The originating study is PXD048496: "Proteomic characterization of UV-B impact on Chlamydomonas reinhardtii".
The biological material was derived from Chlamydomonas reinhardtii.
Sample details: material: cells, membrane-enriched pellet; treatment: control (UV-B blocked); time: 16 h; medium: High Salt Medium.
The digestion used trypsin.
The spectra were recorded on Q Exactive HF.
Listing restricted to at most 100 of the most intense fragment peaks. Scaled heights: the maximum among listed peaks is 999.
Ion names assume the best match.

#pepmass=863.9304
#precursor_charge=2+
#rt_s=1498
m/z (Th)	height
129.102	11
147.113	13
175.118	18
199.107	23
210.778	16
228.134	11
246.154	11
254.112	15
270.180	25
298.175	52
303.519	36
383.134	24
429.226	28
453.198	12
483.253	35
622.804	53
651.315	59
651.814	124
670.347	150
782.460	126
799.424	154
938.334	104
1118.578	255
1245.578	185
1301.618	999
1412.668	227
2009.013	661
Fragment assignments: y1 = 175.118, y2 = 246.154, y12++ = 622.804, y13 = 1301.618, y13++ = 651.315, b2 = 199.107, b3 = 298.175, b5 = 483.253, a3 = 270.180, int. VQ = 228.134
Leading candidate: [+27.9949]-VAVQGPTGGKEEGWGAR
Conf.: long shot
Neutral mass: 1725.846 Da